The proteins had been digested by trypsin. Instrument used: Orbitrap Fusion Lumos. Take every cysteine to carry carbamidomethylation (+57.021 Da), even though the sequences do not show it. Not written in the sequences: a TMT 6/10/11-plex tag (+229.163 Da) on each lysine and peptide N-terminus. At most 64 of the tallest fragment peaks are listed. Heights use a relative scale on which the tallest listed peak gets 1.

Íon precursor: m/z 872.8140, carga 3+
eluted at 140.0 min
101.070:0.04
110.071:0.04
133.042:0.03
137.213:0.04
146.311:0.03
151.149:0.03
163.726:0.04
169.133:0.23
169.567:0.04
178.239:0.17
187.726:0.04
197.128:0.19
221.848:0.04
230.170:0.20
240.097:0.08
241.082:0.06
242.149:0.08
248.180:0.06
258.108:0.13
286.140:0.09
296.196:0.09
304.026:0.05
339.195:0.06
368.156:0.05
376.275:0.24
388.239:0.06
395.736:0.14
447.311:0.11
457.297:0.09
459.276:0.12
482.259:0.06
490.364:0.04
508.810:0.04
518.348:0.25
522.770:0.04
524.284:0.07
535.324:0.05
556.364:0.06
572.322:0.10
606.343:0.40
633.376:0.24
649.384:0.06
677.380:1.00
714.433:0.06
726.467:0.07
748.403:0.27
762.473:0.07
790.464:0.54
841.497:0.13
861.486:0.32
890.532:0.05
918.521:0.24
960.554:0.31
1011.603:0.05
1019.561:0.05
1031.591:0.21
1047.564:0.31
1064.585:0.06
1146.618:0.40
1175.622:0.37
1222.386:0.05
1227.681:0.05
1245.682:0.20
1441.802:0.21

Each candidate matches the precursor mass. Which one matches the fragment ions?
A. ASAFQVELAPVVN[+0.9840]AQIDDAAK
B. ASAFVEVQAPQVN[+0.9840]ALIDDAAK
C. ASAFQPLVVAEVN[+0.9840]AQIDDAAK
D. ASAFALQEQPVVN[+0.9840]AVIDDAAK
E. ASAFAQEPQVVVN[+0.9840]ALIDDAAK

D fits best. Match counts for b and y ions: 12 for A, 9 for B, 11 for C, 19 for D and 10 for E.

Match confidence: 99%
Identified fragments:
| m/z | ion |
|---|---|
| 677.380 | b5 |
| 790.464 | b6 |
| 1146.618 | y9 |
| 606.343 | b4 |
| 1175.622 | b9 |
| 861.486 | y6 |
| 1047.564 | b8 |
| 960.554 | y7 |
| 748.403 | y5 |
| 518.348 | y3 |
| 918.521 | b7 |
| 633.376 | y4 |
| 376.275 | y1 |
| 169.133 | internal PV-CO |
| 1441.802 | y12 |
| 1031.591 | y8 |
| 230.170 | whole tag |
| 1245.682 | y10 |
| 197.128 | internal PV |
| 258.108 | internal QE |
| 459.276 | b3 |
| 447.311 | y2 |
| 296.196 | internal PVV |
| 286.140 | internal VN[+0.9840]A |
| 240.097 | internal QE-H2O |
| 242.149 | internal LQ |
| 762.473 | a6 |
| 388.239 | b2 |
| 649.384 | a5 |
| 482.259 | internal PVVN[+0.9840]A |
| 1227.681 | y10-H2O |
| 890.532 | a7 |
| 101.070 | Imm-Q |